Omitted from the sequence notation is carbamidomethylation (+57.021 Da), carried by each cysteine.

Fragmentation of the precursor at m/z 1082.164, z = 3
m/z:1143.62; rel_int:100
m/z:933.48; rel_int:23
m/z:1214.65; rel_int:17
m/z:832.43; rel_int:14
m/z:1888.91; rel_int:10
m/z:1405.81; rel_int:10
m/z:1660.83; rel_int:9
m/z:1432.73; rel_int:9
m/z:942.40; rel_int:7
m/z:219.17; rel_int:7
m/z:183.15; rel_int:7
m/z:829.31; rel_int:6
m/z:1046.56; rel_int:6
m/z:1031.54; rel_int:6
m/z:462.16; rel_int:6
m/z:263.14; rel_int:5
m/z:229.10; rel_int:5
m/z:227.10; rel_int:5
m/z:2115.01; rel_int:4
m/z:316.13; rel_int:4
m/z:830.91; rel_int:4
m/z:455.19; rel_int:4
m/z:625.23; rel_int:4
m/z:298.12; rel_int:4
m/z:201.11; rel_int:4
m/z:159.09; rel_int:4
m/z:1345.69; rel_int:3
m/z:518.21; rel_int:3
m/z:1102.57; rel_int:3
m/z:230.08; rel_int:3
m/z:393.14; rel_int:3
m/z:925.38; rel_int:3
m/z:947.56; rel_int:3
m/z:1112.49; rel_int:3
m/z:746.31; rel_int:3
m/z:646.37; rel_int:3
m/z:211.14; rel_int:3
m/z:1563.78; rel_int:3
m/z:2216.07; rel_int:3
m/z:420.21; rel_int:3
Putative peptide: NDYSYWLSTPEPMPMSMAPITGENIRPF
Reliability: 99%
PTMs: none
Elemental formula: C146H214N34O44S3
Calculated monoisotopic mass: 3243.4715 Da
Taxon: Homo sapiens
Neutral mass: 3243.470 Da
Order taken from the database: N1-D2, S4-W6, P10-E11, P12-M13, G22-E23, N24-R26, P27-F28
Peaks accounted for:
- 263.14: y2+ +PF
- 646.37: y5+ +NIR
- 832.43: y7+ +GE
- 933.48: y8+ +T
- 1046.56: y9+ +I
- 1143.62: y10+ +P
- 1214.65: y11+ +A
- 1345.69: y12+ +M
- 1432.73: y13+ +S
- 1563.78: y14+ +M
- 1660.83: y15+ +P
- 830.91: y15++
- 1888.91: y17+ +PM
- 2115.01: y19+ +PE
- 2216.07: y20+ +T
- 230.08: b2+ +ND
- 393.14: b3+ +Y
- 829.31: b6+ +SYW
- 942.40: b7+ +L
- 462.16: b4-H2O+
- 625.23: b5-H2O+
- 925.38: b7-NH3+
- 183.15: internal PI-CO
- 201.11: internal PM-CO
- 211.14: internal PI
- 227.10: internal PE
- 229.10: internal PM
- 298.12: internal PMS-H2O
- 316.13: internal PMS
- 455.19: internal PEPM
- 518.21: internal PMSMA
- 159.09: imm W

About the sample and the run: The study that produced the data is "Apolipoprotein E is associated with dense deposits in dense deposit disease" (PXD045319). Taxonomy: Homo sapiens. Recorded for this sample: material: laser-microdissected glomeruli (FFPE kidney biopsy); clinical group: dense deposit disease. Digested with trypsin.